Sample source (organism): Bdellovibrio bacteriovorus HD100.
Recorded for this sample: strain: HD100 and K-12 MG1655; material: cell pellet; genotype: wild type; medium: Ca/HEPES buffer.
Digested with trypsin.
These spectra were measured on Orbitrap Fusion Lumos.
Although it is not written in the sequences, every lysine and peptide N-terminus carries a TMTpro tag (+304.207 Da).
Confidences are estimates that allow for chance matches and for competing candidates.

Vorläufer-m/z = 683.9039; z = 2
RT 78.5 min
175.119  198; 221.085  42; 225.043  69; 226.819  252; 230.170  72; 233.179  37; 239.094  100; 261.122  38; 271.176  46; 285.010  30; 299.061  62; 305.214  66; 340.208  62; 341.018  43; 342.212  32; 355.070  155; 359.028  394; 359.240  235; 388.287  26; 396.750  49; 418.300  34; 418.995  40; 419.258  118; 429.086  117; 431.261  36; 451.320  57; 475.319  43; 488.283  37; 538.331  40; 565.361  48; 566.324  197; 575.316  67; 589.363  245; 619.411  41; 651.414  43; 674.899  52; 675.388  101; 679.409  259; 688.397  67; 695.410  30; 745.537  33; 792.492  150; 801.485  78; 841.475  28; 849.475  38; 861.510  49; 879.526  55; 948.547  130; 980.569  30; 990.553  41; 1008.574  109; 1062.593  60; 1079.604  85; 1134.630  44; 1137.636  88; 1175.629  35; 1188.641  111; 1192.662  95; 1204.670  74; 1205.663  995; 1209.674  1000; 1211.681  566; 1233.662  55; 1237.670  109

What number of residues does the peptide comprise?
Peptide length = 9 residues.

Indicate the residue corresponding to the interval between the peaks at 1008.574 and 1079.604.
Here the gap is 71.030, a match for alanine (A) with its residue mass of 71.037.

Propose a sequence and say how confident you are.
NFLISEALR
ID confidence: 99%

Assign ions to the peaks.
175.12 [y1] | 271.18 [y2-NH3] | 305.21 [whole tag] | 342.21 [y3-NH3] | 359.24 [y3] | 419.26 [b1] | 488.28 [y4] | 538.33 [a2] | 566.32 [b2] | 575.32 [y5] | 651.41 [a3] | 674.90 [p-H2O 2+] | 675.39 [p-NH3 2+] | 679.41 [b3] | 688.40 [y6] | 792.49 [b4] | 801.49 [y7] | 861.51 [b5-H2O] | 879.53 [b5] | 948.55 [y8] | 980.57 [a6] | 990.55 [b6-H2O] | 1008.57 [b6] | 1079.60 [b7]

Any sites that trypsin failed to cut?
Missed sites: 0.

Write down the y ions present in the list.
y1, y3, y4, y5, y6, y7 and y8.

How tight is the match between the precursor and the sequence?
The deviation from the calculated m/z of 683.9043 is -0.6 ppm.

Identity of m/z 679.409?
m/z 679.409 corresponds to b3, i.e. the first 3 residues (NFL), charge 1+.